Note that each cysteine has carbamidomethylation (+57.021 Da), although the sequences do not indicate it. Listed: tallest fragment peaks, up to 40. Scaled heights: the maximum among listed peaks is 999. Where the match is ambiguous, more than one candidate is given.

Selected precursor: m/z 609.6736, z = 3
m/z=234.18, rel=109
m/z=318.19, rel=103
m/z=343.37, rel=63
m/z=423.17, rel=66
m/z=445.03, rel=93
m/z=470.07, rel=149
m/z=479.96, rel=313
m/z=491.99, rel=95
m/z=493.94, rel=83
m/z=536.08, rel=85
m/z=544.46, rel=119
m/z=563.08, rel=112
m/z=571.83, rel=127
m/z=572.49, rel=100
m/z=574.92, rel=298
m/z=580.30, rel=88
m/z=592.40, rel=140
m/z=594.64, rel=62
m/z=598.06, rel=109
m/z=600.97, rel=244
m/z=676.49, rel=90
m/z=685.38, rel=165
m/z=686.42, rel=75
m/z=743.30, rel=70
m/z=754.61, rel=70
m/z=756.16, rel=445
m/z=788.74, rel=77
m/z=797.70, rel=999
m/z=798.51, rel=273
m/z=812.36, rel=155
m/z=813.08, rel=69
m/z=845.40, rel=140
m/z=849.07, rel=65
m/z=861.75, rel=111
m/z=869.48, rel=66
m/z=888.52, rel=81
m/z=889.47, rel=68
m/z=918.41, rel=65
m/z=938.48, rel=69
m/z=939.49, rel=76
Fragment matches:
- 234.18: y2
- 343.37: y7(2+)
- 423.17: y8(2+)
- 479.96: y9(2+)
- 491.99: b10(2+)
- 563.08: b11-H2O(2+)
- 571.83: b11(2+)
- 574.92: b17(3+)
- 685.38: y7
- 686.42: y7+i
- 756.16: b8
- 797.70: b16(2+)
- 845.40: y8
- 861.75: b17(2+)
- 869.48: b9
Candidate sequences: {"KTVGAALDILCPSGPIKS": "90%"}
Modifications: only the fixed ones | Molecular formula: C80H139N21O25S | Calculated monoisotopic mass: 1825.9972 Da | Precursor mass error: +1.0 ppm | Source protein: Beta-galactosidase (GLB1, P16278) | Observed mass: 1825.999 Da

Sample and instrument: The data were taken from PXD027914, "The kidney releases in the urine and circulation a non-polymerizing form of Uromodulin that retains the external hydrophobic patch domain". Biological source: Homo sapiens. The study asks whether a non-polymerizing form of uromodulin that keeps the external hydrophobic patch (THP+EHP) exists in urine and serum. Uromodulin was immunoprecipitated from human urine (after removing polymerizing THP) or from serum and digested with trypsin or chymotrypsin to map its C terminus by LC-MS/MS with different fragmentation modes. Conditions of this sample: method: Orbitrap Fusion Lumos, chymotrypsin digest, CID. Protease for the digest: chymotrypsin. The experiment used CID for fragmentation. Fragment masses are of low resolution, good to about 0.5 m/z.